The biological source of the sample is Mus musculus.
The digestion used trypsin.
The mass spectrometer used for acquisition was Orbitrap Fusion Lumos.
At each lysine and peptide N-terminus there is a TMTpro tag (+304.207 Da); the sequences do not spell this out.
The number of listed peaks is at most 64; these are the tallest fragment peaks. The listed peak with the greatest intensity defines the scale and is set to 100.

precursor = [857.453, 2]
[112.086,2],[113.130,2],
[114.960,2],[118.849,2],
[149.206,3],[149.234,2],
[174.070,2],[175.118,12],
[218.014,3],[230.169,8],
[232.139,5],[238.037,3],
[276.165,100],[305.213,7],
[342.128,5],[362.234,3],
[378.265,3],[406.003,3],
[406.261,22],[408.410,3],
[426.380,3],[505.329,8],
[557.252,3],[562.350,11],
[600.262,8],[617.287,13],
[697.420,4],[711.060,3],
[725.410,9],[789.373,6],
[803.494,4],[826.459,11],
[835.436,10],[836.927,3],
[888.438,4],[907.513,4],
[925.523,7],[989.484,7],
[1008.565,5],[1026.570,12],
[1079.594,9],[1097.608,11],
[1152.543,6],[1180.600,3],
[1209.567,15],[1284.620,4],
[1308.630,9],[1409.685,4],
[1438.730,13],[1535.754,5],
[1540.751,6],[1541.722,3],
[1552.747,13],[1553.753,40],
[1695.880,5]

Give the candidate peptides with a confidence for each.
TVGYTVTAPEDTR - confident, 99%

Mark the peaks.
112.086 imm(R-17), 175.118 y1, 276.165 y2, 305.213 cleaved tag, 342.128 int. PED, 378.265 a1, 406.261 b1, 505.329 b2, 562.350 b3, 600.262 y5-17, 617.287 y5, 697.420 a4, 725.410 b4, 789.373 y7, 826.459 b5, 888.438 y8, 907.513 b6-18, 925.523 b6, 989.484 y9, 1008.565 b7-18, 1026.570 b7, 1079.594 b8-18, 1097.608 b8, 1152.543 y10, 1209.567 y11, 1308.630 y12, 1438.730 b11